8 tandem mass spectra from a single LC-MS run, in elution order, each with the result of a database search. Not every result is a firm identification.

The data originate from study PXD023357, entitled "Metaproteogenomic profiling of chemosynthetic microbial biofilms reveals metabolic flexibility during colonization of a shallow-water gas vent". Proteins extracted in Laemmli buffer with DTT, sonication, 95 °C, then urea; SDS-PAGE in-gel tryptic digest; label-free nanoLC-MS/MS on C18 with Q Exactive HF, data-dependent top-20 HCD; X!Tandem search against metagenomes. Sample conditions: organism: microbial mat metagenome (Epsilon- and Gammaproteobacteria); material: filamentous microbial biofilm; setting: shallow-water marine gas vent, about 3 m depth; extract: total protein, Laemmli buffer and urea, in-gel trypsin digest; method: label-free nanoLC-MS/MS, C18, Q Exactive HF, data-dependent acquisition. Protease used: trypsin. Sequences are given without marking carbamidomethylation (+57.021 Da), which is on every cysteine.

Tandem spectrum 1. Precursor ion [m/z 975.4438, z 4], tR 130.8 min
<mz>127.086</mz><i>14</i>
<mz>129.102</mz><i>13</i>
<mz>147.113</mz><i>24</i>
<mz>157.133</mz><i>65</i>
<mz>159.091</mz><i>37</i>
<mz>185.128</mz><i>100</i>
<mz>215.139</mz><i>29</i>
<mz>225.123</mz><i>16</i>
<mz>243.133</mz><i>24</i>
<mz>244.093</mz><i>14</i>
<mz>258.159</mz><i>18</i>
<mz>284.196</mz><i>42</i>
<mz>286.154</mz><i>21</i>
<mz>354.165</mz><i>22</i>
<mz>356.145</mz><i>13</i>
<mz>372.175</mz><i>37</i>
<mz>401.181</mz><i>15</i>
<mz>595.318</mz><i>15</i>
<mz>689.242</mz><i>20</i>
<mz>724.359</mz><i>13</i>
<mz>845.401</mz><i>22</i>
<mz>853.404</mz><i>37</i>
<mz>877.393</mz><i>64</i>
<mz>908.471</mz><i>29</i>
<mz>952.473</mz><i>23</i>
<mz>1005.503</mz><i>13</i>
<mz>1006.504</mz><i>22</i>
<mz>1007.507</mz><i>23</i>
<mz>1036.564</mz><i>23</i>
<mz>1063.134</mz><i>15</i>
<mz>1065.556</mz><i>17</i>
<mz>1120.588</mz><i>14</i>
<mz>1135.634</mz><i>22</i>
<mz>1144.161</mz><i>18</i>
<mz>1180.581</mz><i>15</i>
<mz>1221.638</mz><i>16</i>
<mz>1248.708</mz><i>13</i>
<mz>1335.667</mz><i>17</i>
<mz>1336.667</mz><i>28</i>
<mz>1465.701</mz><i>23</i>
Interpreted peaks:
y1-H2O: 129.102
y1: 147.113
a2: 157.133
imm W: 159.091
b2: 185.128
EI-CO internal: 215.139
EI-H2O internal: 225.123
EI internal: 243.133
DQ internal: 244.093
VW-CO internal: 258.159
b3: 284.196
VW internal: 286.154
EEI-H2O internal: 354.165
EEI internal: 372.175
VWD internal: 401.181
y4: 595.318
y5: 724.359
y6: 853.404
y14^2+: 877.393
Call: AIVWDQDAAM[+15.9949]GSNYHVEEIPEDMVEISET[+27.9949]YREK 0.30

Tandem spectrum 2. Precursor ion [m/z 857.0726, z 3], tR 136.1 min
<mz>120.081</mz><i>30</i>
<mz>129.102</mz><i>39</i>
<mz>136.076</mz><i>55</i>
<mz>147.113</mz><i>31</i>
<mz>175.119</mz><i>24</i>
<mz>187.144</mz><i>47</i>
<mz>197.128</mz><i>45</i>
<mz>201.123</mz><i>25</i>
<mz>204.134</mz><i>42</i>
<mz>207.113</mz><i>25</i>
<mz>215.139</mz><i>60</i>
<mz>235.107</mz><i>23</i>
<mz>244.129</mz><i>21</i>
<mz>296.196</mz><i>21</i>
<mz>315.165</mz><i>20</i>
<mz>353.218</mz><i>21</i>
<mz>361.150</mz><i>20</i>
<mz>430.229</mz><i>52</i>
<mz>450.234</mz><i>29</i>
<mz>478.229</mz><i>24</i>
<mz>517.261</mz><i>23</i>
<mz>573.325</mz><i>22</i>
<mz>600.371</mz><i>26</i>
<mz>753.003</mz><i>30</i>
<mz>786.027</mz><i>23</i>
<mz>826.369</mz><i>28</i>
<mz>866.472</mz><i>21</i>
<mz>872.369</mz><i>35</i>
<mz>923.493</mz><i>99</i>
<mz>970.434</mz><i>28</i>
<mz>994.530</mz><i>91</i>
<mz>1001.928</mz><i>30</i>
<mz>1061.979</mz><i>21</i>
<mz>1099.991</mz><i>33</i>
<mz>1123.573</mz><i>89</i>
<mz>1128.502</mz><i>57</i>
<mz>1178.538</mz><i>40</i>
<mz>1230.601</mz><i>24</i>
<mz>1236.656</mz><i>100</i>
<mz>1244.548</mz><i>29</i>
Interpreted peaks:
y1-H2O: 129.102
imm Y: 136.076
y1: 147.113
a2: 187.144
b2-H2O: 197.128
y2: 204.134
b2: 215.139
b3-H2O: 296.196
y3-H2O: 315.165
b4-H2O: 353.218
y4: 430.229
y5: 517.261
y16^2+: 826.369
y19^2+: 1001.928
y21^2+: 1099.991
y22^2+: 1128.502
Call: ITVGPVGYMPQSAPSMGVELSPEGK plus a calcium ion in place of two protons (+37.947 Da), site not determined 0.40

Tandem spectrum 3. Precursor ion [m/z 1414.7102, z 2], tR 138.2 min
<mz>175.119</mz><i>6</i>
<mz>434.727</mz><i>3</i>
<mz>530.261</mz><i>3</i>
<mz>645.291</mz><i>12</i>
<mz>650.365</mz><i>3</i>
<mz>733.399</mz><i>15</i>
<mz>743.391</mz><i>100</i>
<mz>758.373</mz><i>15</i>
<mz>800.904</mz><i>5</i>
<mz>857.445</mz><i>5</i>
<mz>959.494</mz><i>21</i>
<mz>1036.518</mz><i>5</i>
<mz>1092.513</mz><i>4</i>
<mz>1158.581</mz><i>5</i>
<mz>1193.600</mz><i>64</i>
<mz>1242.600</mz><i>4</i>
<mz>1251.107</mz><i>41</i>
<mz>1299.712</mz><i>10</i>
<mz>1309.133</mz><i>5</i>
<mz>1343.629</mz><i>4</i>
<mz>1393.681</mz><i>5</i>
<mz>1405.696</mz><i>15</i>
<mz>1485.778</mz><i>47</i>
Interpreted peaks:
y1: 175.119
b6: 645.291
y6: 733.399
y13^2+: 743.391
b7: 758.373
y14^2+: 800.904
b8: 857.445
y8: 959.494
y21^2+: 1193.600
y22-NH3^2+: 1242.600
y22^2+: 1251.107
y11: 1299.712
b12: 1343.629
precursor-H2O^2+: 1405.696
y13: 1485.778
Call: VLDDAMIVWGQN[+0.9840]GEALRPEQGYPIR 0.90
Explained intensity: 92%; Bond coverage: 11 of 24

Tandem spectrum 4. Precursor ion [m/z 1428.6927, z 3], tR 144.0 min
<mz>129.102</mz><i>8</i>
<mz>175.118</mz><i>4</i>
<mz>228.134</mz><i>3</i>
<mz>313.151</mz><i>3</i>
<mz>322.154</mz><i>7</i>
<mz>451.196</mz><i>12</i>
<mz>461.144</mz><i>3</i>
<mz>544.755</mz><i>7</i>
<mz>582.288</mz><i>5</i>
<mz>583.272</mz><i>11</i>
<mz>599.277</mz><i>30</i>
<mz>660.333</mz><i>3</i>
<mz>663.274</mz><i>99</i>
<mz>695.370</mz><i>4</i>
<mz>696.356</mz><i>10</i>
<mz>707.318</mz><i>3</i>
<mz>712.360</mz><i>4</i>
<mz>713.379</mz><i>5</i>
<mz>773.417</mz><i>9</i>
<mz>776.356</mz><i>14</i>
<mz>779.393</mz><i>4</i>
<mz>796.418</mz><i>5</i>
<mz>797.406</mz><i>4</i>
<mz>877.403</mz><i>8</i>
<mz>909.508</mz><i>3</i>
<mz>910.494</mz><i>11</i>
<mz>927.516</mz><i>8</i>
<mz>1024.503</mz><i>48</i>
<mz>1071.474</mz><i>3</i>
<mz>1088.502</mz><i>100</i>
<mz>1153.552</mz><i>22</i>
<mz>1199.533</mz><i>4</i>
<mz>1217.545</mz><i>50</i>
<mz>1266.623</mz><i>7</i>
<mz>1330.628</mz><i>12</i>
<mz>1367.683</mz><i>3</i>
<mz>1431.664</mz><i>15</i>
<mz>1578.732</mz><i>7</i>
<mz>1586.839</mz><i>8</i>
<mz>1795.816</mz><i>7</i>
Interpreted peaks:
y1: 175.118
b2: 228.134
PNT internal: 313.151
y2: 322.154
y3: 451.196
ECNG internal: 461.144
y9^2+: 544.755
b6-H2O: 582.288
b6-NH3: 583.272
y5-CH4SO: 599.277
y5: 663.274
b7-H2O: 695.370
b7-NH3: 696.356
y6-CH4SO: 712.360
b7: 713.379
y6: 776.356
b8-H2O: 796.418
b8-NH3: 797.406
y7: 877.403
b9-H2O: 909.508
b9-NH3: 910.494
b9: 927.516
y9-CH4SO: 1024.503
y9-NH3: 1071.474
y9: 1088.502
y10-CH4SO: 1153.552
y10-H2O: 1199.533
y10: 1217.545
y11-CH4SO: 1266.623
y11: 1330.628
y12-CH4SO: 1367.683
y12: 1431.664
y13: 1578.732
b15: 1586.839
Call: LNTGDVITLKPYDGVIECNGEVVSEFTIEPNTLPDEM[+15.9949]R with an M+3 precursor 0.70; alternatively LNTGDVITLKPYDGVIECN[+0.9840]GEVVSEFTIEPNTLPDEM[+15.9949]R with an M+2 precursor 0.15

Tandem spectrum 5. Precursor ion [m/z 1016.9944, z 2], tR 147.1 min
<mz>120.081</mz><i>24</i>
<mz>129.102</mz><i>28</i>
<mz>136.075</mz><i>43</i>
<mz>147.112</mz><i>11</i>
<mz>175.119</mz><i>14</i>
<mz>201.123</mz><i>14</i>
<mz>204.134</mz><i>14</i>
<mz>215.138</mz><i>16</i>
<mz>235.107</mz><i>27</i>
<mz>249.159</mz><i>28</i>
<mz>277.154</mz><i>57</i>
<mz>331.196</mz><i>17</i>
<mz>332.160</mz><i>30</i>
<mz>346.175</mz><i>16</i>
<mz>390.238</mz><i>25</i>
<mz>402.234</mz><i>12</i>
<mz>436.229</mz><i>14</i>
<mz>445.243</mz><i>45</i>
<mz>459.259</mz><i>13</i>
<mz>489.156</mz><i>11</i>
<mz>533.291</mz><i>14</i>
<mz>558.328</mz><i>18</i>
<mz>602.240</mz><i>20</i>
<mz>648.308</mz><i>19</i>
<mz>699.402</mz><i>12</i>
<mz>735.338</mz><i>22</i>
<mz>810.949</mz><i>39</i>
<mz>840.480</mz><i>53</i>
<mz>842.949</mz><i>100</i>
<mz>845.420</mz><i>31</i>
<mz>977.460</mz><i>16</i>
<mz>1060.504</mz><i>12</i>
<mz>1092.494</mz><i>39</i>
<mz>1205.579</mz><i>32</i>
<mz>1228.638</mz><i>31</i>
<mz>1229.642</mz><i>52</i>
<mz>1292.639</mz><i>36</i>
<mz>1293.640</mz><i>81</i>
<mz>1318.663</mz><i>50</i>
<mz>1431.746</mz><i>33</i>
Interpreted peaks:
imm F: 120.081
y1: 175.119
y3: 436.229
b5: 489.156
b6: 602.240
y5: 648.308
y6: 735.338
y8: 977.460
y9: 1092.494
y10: 1205.579
y11: 1318.663
y12: 1431.746
Call: DSN[+0.9840]GNIILIDELSPDNFR 0.80; alternatively DSNGN[+0.9840]IILIDELSPDNFR 0.15

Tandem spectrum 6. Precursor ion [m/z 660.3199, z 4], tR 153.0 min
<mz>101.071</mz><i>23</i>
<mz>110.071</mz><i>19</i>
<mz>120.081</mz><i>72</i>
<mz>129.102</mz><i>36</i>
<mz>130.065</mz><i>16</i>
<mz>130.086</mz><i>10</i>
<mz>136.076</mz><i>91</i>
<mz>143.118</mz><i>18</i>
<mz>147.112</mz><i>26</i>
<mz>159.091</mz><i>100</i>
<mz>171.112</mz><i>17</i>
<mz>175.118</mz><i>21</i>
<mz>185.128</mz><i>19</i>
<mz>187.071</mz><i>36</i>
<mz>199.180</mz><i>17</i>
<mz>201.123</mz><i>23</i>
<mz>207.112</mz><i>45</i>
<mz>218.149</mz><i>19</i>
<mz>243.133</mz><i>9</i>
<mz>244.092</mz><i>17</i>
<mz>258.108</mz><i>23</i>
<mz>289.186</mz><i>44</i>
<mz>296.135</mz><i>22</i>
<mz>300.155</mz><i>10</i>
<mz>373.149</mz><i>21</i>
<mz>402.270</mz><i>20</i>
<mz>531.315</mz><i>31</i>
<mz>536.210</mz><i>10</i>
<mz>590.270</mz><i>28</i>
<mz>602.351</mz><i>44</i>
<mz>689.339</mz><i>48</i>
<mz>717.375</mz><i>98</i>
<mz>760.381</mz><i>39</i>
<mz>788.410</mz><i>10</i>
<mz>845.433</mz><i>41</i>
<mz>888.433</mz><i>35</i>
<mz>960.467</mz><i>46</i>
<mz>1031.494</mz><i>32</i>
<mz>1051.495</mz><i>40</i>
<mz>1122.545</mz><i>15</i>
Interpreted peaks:
imm Q: 101.071
imm H: 110.071
imm F: 120.081
y1-H2O: 129.102
y1-NH3: 130.086
imm Y: 136.076
VA-CO internal: 143.118
y1: 147.112
imm W: 159.091
VA internal: 171.112
AL internal: 185.128
AD internal: 187.071
y2-NH3: 201.123
y2: 218.149
EL internal: 243.133
AN[+0.9840]G internal: 244.092
ADA internal: 258.108
y3: 289.186
b3: 296.135
DAL internal: 300.155
WAD internal: 373.149
y4: 402.270
y5: 531.315
YWAD internal: 536.210
b5: 590.270
y6: 602.351
b6: 689.339
y7: 717.375
b7: 760.381
y8: 788.410
y9: 845.433
b8: 888.433
y10: 960.467
y11: 1031.494
b9: 1051.495
Call: ASHFFVAQYWADALAN[+0.9840]GADAELAAK 0.90
Explained intensity: 91%; Bond coverage: 17 of 24

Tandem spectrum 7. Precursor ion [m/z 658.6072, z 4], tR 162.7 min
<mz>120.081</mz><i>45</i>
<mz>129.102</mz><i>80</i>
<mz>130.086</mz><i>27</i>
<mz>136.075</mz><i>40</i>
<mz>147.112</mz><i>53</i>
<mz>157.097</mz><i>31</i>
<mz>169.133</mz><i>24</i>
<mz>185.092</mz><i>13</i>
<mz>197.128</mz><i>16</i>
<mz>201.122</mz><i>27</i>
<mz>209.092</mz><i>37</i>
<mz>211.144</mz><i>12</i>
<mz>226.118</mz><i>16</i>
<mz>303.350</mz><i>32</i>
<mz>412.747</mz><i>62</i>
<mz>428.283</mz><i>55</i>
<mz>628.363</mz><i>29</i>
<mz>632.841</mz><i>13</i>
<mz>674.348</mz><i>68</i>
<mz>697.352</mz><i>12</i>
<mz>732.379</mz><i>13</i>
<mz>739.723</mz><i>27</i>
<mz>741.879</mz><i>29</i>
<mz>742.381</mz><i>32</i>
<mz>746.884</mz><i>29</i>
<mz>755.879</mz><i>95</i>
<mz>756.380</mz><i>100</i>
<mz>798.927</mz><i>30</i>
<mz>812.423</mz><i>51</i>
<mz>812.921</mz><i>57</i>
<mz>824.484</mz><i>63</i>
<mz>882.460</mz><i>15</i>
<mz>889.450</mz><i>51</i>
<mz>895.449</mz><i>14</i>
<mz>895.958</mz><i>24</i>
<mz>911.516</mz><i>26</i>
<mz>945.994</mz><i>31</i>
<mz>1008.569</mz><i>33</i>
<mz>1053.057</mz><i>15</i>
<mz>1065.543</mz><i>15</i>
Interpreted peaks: none
Call: not identified

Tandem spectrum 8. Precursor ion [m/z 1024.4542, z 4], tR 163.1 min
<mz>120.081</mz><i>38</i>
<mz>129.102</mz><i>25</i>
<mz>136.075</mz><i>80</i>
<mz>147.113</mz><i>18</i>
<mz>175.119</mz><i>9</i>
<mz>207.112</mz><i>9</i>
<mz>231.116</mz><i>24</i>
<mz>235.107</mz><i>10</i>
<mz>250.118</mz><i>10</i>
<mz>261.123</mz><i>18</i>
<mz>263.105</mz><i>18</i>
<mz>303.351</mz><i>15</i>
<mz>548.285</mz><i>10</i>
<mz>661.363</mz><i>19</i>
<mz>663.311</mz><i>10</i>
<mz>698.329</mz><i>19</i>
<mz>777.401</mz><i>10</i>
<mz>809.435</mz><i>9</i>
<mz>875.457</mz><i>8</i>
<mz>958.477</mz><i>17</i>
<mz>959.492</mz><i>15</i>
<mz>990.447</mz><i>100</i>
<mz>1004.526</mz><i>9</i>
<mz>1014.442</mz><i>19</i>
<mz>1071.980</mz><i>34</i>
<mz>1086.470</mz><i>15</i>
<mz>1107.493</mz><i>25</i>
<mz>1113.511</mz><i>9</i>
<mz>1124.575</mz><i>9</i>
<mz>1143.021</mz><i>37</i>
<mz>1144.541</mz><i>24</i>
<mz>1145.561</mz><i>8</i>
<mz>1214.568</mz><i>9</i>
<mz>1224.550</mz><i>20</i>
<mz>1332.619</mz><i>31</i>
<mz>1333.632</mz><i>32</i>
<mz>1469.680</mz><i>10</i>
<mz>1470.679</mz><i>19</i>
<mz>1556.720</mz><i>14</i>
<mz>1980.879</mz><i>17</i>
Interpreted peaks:
imm F: 120.081
a2: 129.102
imm Y: 136.075
y1: 175.119
YA-CO internal: 207.112
YA internal: 235.107
YP internal: 261.123
WFIT internal: 548.285
y5: 698.329
y7: 958.477
y15^2+: 990.447
y16^2+: 1071.980
y17^2+: 1107.493
y18^2+: 1143.021
y19^2+: 1224.550
y10: 1332.619
y10 13C: 1333.632
y11: 1469.680
y11 13C: 1470.679
y12: 1556.720
Call: GVDSSNPMFNTFANYYAAYPYYSHGMWFITQMYR with an M+2 precursor 0.85
Explained intensity: 67%; Bond coverage: 11 of 33